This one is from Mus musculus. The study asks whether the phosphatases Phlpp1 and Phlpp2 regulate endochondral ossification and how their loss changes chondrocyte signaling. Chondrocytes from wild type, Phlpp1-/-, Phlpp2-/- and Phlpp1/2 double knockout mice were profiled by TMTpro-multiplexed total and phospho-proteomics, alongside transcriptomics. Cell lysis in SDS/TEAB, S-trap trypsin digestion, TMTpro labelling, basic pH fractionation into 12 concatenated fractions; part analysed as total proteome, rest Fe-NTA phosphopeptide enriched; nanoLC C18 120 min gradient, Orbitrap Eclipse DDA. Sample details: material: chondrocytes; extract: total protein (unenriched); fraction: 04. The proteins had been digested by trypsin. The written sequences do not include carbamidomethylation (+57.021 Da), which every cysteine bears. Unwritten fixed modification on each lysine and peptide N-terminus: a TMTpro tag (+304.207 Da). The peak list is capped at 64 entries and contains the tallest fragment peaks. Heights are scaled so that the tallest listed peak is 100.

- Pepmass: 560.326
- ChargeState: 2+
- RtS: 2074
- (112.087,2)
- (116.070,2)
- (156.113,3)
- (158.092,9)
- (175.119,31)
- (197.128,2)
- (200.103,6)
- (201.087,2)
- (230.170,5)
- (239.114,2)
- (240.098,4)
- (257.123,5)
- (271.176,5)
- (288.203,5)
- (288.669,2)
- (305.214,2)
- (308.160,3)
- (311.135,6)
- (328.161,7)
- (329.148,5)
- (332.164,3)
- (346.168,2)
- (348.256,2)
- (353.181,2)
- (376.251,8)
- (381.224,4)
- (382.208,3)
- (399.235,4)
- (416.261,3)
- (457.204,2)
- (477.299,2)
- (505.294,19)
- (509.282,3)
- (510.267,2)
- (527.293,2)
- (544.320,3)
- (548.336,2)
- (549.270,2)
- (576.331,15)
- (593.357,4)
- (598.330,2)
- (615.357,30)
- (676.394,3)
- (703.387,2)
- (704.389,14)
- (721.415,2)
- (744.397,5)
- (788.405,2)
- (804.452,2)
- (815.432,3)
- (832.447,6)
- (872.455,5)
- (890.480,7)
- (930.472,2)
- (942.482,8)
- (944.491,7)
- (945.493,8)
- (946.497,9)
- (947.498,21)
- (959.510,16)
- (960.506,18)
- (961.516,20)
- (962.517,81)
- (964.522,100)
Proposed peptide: AEAQQLR (confident)
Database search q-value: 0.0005
Precursor neutral mass: 1118.637 Da
Residues whose order the peaks leave open: none
Fragment matches:
mz,ion
175.119,y1+
615.357,y5+
505.294,b2+
576.331,b3+
704.389,b4+
158.092,y1-NH3+
376.251,b1+
328.161,int. AQQ
832.447,b5+
288.203,y2+
744.397,y6+
271.176,y2-NH3+
399.235,y3-NH3+
544.320,y4+
676.394,a4+
416.261,y3+
112.087,imm. R-NH3
348.256,a1+
305.214,intact tag
548.336,a3+
598.330,y5-NH3+
527.293,y4-NH3+
477.299,a2+
804.452,a5+
457.204,int. EAQQ